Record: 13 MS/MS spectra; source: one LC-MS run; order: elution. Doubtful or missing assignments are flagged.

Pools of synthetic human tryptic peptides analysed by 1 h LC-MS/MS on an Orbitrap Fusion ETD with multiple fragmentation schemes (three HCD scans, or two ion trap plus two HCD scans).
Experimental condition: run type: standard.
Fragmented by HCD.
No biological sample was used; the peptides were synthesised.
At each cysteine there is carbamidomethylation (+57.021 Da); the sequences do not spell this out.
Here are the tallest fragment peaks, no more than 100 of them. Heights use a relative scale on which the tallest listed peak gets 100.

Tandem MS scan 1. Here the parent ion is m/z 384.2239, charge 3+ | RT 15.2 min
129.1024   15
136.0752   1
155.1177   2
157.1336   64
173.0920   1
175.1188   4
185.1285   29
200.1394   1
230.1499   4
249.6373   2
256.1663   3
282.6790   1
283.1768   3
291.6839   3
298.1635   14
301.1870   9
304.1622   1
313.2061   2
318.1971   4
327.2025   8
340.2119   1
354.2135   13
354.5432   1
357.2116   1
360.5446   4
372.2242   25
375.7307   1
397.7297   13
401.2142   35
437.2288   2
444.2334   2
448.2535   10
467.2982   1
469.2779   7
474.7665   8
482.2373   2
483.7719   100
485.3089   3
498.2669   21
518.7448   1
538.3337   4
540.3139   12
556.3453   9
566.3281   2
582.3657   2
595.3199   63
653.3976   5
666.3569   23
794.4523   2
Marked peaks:
175.1188 y(1) +R
304.1622 y(2) +E
401.2142 y(3) +P
498.2669 y(4) +P
249.6373 y(4)++
595.3199 y(5) +P
298.1635 y(5)++
666.3569 y(6) +A
794.4523 y(7) +K
397.7297 y(7)++
448.2535 y(8)++ +T
483.7719 y(9)++ +A
540.3139 y(10)++ +L
360.5446 y(10)+++
185.1285 b(2) +AL
256.1663 b(3) +A
357.2116 b(4) +T
485.3089 b(5) +K
556.3453 b(6) +A
653.3976 b(7) +P
327.2025 b(7)++
375.7307 b(8)++ +P
474.7665 y(9)-H2O++
467.2982 b(5)-H2O
538.3337 b(6)-H2O
318.1971 b(7)-H2O++
157.1336 a(2)
173.0920 int(AT)
200.1394 int(KA)
230.1499 int(TK)
283.1768 int(ATK-H2O)
301.1870 int(ATK)
372.2242 int(ATKA)
ID: ALATKAPPPER
Estimated confidence: 0.99
Chemical formula: C51H87N15O15; Monoisotopic mass: 1149.6506 Da

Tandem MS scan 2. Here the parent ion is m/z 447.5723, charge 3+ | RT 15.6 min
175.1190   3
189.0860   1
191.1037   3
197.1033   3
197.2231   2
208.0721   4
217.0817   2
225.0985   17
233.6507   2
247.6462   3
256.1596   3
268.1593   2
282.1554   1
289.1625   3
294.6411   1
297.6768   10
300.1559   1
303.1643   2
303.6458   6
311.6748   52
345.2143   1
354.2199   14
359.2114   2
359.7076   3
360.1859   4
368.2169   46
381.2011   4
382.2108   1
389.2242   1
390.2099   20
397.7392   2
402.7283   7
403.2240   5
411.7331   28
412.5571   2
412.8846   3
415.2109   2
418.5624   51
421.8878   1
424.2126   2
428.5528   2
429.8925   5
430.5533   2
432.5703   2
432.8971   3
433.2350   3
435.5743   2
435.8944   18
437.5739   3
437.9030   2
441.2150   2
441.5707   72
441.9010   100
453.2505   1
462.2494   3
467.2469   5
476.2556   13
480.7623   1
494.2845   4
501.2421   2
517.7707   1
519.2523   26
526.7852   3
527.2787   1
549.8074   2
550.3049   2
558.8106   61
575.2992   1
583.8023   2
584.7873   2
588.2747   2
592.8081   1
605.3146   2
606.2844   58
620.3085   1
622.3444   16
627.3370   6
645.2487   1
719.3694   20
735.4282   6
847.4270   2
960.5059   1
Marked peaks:
175.1190 y(1) +R
289.1625 y(2) +N
390.2099 y(3) +T
519.2523 y(4) +E
606.2844 y(5) +S
303.6458 y(5)++
719.3694 y(6) +L
360.1859 y(6)++
847.4270 y(7) +Q
960.5059 y(8) +L
480.7623 y(8)++
558.8106 y(9)++ +R
627.3370 y(10)++ +H
418.5624 y(10)+++
225.0985 b(2) +SH
381.2011 b(3) +R
191.1037 b(3)++
494.2845 b(4) +L
247.6462 b(4)++
622.3444 b(5) +Q
311.6748 b(5)++
735.4282 b(6) +L
368.2169 b(6)++
411.7331 b(7)++ +S
476.2556 b(8)++ +E
583.8023 b(10)++ +TN
501.2421 y(4)-H2O
588.2747 y(5)-H2O
294.6411 y(5)-H2O++
415.2109 y(7)-H2O++
549.8074 y(9)-H2O++
605.3146 b(5)-NH3
303.1643 b(5)-NH3++
359.2114 b(6)-H2O++
359.7076 b(6)-NH3++
402.7283 b(7)-H2O++
403.2240 b(7)-NH3++
467.2469 b(8)-H2O++
517.7707 b(9)-H2O++
197.1033 a(2)
441.5707 precursor-H2O+++
441.9010 precursor-NH3+++
189.0860 int(SE-CO)
217.0817 int(SE)
550.3049 y(9)-H2O++ isotope
ID: SHRLQLSETNR
Estimated confidence: 0.99
Chemical formula: C54H93N21O19; Monoisotopic mass: 1339.6957 Da

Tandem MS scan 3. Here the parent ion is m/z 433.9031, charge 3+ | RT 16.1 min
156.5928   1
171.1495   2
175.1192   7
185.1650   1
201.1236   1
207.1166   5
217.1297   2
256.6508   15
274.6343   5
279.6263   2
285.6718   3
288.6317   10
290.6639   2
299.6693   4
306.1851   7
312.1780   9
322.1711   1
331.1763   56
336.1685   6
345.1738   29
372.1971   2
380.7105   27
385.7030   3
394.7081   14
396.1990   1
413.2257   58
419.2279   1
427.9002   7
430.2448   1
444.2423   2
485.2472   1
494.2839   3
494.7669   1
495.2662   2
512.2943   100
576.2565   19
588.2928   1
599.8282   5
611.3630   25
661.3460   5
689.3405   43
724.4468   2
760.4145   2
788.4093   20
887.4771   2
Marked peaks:
175.1192 y(1) +R
312.1780 y(2) +H
156.5928 y(2)++
413.2257 y(3) +T
207.1166 y(3)++
512.2943 y(4) +V
256.6508 y(4)++
611.3630 y(5) +V
306.1851 y(5)++
724.4468 y(6) +L
599.8282 y(10)++
576.2565 b(5)
288.6317 b(5)++
689.3405 b(6) +L
345.1738 b(6)++
788.4093 b(7) +V
394.7081 b(7)++
887.4771 b(8) +V
444.2423 b(8)++
494.7669 b(9)++ +T
396.1990 y(3)-NH3
494.2839 y(4)-H2O
495.2662 y(4)-NH3
279.6263 b(5)-H2O++
336.1685 b(6)-H2O++
385.7030 b(7)-H2O++
661.3460 a(6)
760.4145 a(7)
427.9002 precursor-H2O+++
201.1236 int(VT)
ID: TGRTCLVVTHR
Estimated confidence: 0.99
Chemical formula: C53H94N20O16S; Monoisotopic mass: 1298.6877 Da

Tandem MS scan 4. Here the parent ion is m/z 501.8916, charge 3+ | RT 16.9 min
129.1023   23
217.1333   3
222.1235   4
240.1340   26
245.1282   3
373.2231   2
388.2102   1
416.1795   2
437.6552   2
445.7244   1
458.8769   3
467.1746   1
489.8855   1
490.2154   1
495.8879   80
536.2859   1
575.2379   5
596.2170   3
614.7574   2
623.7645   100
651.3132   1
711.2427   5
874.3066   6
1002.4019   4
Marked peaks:
467.1746 y(3) +CCK
596.2170 y(4) +E
711.2427 y(5) +D
874.3066 y(6) +Y
437.6552 y(6)++
1002.4019 y(7) +K
575.2379 y(8)++ +F
623.7645 y(9)++ +P
416.1795 y(9)+++
458.8769 y(10)+++ +K
129.1023 y(1)-H2O
614.7574 y(9)-H2O++
240.1340 b(2)-H2O
388.2102 b(6)-H2O++
445.7244 b(7)-H2O++
495.8879 precursor-H2O+++
217.1333 int(PF-CO)
245.1282 int(PF)
373.2231 int(KPF)
536.2859 int(PFKY)
651.3132 int(PFKYD)
ID: EKPFKYDECCK
Estimated confidence: 0.99
Chemical formula: C65H98N16O21S2; Monoisotopic mass: 1502.6534 Da

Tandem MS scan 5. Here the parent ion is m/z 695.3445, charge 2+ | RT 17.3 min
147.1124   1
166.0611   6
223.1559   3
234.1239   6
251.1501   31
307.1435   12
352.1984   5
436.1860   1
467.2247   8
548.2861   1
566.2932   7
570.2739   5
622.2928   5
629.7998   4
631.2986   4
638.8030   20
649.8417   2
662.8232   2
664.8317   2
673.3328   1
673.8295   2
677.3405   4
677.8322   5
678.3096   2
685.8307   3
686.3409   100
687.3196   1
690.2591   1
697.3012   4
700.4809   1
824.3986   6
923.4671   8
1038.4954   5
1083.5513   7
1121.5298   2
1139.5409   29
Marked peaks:
147.1124 y(1) +K
307.1435 y(2) +C
436.1860 y(3) +E
824.3986 y(6) +KPY
923.4671 y(7) +V
1038.4954 y(8) +D
1139.5409 y(9) +T
570.2739 y(9)++
638.8030 y(10)++ +H
251.1501 b(2) +IH
352.1984 b(3) +T
467.2247 b(4) +D
566.2932 b(5) +V
1083.5513 b(9)
622.2928 b(10)++ +C
1121.5298 y(9)-H2O
629.7998 y(10)-H2O++
548.2861 b(5)-H2O
223.1559 a(2)
686.3409 precursor-H2O++
ID: IHTDVKPYECK
Estimated confidence: 0.99
Chemical formula: C61H96N16O19S; Monoisotopic mass: 1388.6758 Da

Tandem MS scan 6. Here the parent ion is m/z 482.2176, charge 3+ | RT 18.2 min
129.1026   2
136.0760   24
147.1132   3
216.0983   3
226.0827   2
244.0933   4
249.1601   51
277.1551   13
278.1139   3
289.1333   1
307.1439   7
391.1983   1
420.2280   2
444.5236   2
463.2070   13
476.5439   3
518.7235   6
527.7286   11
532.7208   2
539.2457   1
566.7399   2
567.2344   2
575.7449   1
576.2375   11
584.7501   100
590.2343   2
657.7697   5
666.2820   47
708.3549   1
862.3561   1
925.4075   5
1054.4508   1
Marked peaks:
147.1132 y(1) +K
307.1439 y(2) +C
420.2280 y(3) +I
708.3549 y(5) +CK
925.4075 y(7) +GC
463.2070 y(7)++
1054.4508 y(8) +E
527.7286 y(8)++
584.7501 y(9)++ +N
666.2820 y(10)++ +Y
444.5236 y(10)+++
277.1551 b(2) +LY
391.1983 b(3) +N
129.1026 y(1)-H2O
289.1333 y(2)-H2O
518.7235 y(8)-H2O++
575.7449 y(9)-H2O++
576.2375 y(9)-NH3++
657.7697 y(10)-NH3++
249.1601 a(2)
476.5439 precursor-NH3+++
216.0983 int(NE-CO)
226.0827 int(NE-H2O)
244.0933 int(NE)
278.1139 int(YN)
136.0760 imm(Y)
ID: LYNEGCCKICK
Estimated confidence: 0.99
Chemical formula: C59H97N17O19S3; Monoisotopic mass: 1443.6309 Da

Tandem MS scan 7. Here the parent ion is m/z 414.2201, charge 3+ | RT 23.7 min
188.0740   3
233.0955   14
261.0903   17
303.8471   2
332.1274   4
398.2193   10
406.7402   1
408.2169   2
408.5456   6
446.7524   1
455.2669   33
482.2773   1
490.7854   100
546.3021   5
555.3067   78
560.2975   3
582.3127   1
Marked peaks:
406.7402 y(7)++
455.2669 y(8)++ +P
303.8471 y(8)+++
490.7854 y(9)++ +A
555.3067 y(10)++ +E
261.0903 b(2) +ME
332.1274 b(3) +A
446.7524 y(8)-NH3++
482.2773 y(9)-NH3++
546.3021 y(10)-H2O++
233.0955 a(2)
408.2169 precursor-H2O+++
408.5456 precursor-NH3+++
ID: MEAPAERALPR
Estimated confidence: 0.90
Chemical formula: C52H89N17O16S; Monoisotopic mass: 1239.6394 Da

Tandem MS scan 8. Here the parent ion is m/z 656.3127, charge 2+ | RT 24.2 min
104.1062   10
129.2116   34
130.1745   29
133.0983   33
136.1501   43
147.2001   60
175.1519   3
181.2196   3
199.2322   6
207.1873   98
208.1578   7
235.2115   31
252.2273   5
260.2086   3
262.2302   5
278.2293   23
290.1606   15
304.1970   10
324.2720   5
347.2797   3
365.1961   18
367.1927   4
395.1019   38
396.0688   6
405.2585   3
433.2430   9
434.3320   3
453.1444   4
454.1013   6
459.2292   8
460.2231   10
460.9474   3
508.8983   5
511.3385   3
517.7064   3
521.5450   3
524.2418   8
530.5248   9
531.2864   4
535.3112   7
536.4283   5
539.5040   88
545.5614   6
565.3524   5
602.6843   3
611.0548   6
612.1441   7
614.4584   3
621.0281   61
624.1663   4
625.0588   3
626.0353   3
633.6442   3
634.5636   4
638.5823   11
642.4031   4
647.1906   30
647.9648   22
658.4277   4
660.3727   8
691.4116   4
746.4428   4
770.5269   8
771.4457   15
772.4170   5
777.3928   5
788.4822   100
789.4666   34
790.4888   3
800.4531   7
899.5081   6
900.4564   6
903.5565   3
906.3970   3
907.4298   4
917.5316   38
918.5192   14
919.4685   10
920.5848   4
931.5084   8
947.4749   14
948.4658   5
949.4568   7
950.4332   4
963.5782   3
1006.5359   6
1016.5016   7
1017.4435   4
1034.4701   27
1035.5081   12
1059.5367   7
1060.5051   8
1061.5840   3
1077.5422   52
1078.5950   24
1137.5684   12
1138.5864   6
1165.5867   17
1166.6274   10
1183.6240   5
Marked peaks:
1034.4701 b(9)
900.4564 y(8)-NH3
1060.5051 y(9)-NH3
1017.4435 b(9)-NH3
ID: AYCEPRGLSMK
Estimated confidence: 0.60

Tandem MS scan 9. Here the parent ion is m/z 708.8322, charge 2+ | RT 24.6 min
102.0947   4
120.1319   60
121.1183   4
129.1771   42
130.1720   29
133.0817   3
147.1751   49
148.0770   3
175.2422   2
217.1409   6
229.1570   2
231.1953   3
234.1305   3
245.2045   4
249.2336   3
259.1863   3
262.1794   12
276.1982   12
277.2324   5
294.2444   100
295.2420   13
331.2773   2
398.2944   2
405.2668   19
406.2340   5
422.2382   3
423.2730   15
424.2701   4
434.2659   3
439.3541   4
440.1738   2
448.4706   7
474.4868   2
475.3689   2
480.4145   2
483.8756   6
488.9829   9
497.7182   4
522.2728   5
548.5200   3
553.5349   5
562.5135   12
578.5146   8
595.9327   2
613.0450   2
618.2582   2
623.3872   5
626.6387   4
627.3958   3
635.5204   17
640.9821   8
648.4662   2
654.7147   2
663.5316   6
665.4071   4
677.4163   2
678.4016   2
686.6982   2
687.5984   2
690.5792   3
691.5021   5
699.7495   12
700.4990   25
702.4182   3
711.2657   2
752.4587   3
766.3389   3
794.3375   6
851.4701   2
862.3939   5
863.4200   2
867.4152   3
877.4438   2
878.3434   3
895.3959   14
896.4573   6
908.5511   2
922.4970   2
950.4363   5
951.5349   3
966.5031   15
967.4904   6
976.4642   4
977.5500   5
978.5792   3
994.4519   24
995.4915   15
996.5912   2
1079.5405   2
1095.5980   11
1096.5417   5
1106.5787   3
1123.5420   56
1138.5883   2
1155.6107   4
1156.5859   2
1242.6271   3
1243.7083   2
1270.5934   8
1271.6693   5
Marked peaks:
794.3375 b(6)
994.4519 b(8) +TV
497.7182 b(8)++
878.3434 b(7)-NH3
ID: FNCSRETVEFK
Estimated confidence: 0.60

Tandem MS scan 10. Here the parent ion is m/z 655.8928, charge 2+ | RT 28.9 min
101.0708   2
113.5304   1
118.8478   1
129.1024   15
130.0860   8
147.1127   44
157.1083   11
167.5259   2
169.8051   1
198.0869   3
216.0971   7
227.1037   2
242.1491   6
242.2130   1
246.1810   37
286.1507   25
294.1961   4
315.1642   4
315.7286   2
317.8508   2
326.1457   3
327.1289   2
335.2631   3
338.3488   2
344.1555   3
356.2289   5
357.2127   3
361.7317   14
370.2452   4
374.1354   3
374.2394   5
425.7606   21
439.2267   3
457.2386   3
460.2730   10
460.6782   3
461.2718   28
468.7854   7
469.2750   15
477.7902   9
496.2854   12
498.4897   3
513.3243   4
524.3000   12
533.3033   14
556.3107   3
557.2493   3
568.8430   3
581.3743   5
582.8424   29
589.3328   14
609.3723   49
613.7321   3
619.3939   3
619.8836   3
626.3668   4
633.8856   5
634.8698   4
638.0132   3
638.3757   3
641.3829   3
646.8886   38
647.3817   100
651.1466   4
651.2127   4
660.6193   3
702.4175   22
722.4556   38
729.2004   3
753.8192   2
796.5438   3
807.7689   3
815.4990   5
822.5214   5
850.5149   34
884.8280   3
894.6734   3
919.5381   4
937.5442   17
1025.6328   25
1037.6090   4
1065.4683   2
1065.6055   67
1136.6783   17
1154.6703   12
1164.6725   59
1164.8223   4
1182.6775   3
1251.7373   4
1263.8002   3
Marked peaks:
147.1127 y(1) +K
246.1810 y(2) +V
374.2394 y(3) +Q
461.2718 y(4) +S
589.3328 y(5) +Q
702.4175 y(6) +L
815.4990 y(7) +I
1025.6328 y(9) +PL
513.3243 y(9)++
1154.6703 y(10) +E
286.1507 b(2) +RE
496.2854 b(4) +PL
609.3723 b(5) +I
722.4556 b(6) +L
361.7317 b(6)++
850.5149 b(7) +Q
425.7606 b(7)++
937.5442 b(8) +S
469.2750 b(8)++
1065.6055 b(9) +Q
533.3033 b(9)++
1164.6725 b(10) +V
582.8424 b(10)++
129.1024 y(1)-H2O
130.0860 y(1)-NH3
356.2289 y(3)-H2O
357.2127 y(3)-NH3
568.8430 y(10)-H2O++
919.5381 b(8)-H2O
460.2730 b(8)-H2O++
524.3000 b(9)-H2O++
581.3743 a(5)
822.5214 a(7)
1037.6090 a(9)
1136.6783 a(10)
646.8886 precursor-H2O++
647.3817 precursor-NH3++
198.0869 int(QS-H2O)
216.0971 int(QS)
227.1037 int(EP)
242.1491 int(LQ)
315.1642 int(SQV)
326.1457 int(QSQ-H2O)
344.1555 int(QSQ)
457.2386 int(LQSQ)
101.0708 imm(Q)
ID: REPLILQSQVK
Estimated confidence: 0.99
Chemical formula: C58H103N17O17; Monoisotopic mass: 1309.7718 Da

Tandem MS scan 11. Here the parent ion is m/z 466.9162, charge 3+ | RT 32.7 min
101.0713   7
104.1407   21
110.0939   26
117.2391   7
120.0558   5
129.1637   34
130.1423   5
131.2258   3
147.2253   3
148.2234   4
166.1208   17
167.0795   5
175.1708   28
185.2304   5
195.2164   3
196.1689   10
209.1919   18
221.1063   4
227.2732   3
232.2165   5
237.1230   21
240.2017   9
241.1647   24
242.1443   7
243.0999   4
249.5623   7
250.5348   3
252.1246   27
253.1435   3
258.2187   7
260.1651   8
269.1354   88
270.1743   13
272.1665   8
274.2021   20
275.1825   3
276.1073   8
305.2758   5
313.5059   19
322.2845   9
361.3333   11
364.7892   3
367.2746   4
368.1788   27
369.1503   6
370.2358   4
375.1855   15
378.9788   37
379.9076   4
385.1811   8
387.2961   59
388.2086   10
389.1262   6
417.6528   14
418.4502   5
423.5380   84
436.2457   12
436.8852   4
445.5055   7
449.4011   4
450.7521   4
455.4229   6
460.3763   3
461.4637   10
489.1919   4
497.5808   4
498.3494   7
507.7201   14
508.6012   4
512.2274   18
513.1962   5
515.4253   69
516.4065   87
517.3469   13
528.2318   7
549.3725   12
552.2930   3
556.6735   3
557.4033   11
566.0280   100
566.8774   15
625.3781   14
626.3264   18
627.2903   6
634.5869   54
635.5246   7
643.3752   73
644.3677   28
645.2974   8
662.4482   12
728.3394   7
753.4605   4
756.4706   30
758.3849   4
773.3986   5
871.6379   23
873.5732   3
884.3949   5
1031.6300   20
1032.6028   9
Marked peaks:
368.1788 b(3) +MHV
498.3494 y(4)-NH3
101.0713 imm(Q)
ID: MHVCDLQKLVR
Estimated confidence: 0.60

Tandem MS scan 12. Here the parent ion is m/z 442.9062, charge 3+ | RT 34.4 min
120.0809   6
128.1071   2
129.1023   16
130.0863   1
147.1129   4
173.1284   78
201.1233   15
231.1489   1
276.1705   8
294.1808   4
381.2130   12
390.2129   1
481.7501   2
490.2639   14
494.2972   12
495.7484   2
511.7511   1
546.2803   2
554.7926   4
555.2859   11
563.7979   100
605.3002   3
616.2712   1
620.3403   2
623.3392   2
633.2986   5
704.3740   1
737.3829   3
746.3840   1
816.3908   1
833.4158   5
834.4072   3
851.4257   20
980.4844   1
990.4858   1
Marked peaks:
147.1129 y(1) +K
294.1808 y(2) +F
381.2130 y(3) +S
494.2972 y(4) +I
623.3392 y(5) +E
737.3829 y(6) +N
851.4257 y(7) +N
490.2639 y(8)++ +K
563.7979 y(9)++ +F
620.3403 y(10)++ +I
201.1233 b(2) +SI
704.3740 b(6)
833.4158 b(7) +E
129.1023 y(1)-H2O
130.0863 y(1)-NH3
276.1705 y(2)-H2O
834.4072 y(7)-NH3
481.7501 y(8)-NH3++
554.7926 y(9)-H2O++
555.2859 y(9)-NH3++
816.3908 b(7)-NH3
173.1284 a(2)
390.2129 int(FKN)
120.0809 imm(F)
ID: SIFKNNEISFK
Estimated confidence: 0.99
Chemical formula: C61H95N15O18; Monoisotopic mass: 1325.6980 Da

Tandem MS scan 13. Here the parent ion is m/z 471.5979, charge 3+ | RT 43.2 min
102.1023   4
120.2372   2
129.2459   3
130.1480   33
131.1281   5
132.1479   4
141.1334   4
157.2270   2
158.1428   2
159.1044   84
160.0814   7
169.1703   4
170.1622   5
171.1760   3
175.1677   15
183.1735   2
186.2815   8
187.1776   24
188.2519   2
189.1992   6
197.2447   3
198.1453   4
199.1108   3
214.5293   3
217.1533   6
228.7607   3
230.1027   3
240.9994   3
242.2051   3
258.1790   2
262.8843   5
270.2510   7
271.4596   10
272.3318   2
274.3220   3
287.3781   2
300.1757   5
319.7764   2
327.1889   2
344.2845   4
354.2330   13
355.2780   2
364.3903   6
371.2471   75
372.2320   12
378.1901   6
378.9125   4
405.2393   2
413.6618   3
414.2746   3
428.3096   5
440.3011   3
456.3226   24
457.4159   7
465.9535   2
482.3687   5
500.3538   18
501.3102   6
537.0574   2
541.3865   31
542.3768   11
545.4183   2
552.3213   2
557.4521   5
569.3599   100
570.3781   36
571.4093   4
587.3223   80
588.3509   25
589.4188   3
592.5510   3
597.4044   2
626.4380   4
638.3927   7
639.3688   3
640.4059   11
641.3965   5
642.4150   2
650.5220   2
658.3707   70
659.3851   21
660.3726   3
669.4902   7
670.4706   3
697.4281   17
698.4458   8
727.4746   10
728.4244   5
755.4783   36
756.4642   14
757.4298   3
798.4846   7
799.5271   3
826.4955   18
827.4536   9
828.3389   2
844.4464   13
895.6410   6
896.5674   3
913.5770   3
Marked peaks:
371.2471 y(3) +PVR
587.3223 y(5) +SE
844.4464 y(7) +WA
569.3599 b(4)
552.3213 b(4)-NH3
ID: RLWLWASEPVR
Estimated confidence: 0.45